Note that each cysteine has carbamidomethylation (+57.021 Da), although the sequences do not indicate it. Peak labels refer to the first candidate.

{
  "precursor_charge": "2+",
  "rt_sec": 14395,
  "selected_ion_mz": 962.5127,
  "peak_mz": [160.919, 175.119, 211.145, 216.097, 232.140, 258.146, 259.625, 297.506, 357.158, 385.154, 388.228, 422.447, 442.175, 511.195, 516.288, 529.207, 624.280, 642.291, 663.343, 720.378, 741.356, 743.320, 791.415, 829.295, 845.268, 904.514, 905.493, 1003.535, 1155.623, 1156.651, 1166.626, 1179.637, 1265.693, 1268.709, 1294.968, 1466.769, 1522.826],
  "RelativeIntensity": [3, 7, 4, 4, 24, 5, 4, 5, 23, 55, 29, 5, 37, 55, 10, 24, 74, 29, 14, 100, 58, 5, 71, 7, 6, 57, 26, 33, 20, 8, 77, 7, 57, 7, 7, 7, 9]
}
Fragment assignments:
- 175.119: y1
- 232.140: y2
- 258.146: int. GSI
- 388.228: y4
- 516.288: y5
- 720.378: y7
- 791.415: y8
- 1166.626: y11
- 1265.693: y12
- 1522.826: y15
Proposed peptide: CAAVGSIVYVLAGFQGVGR [near certain]
Mods: only the fixed ones
Elemental formula: C86H138N24O24S
Monoisotopic mass: 1923.0037 Da
Mass error: +3.7 ppm
Taxon: Homo sapiens
Residues whose order the peaks leave open: C1-V4, G5-I7, Y9-L11, G13-F14, G16-V17

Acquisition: Species: Homo sapiens. Recorded for this sample: strain: LoVo. Protein cleavage by trypsin. The data were collected using HCD fragmentation.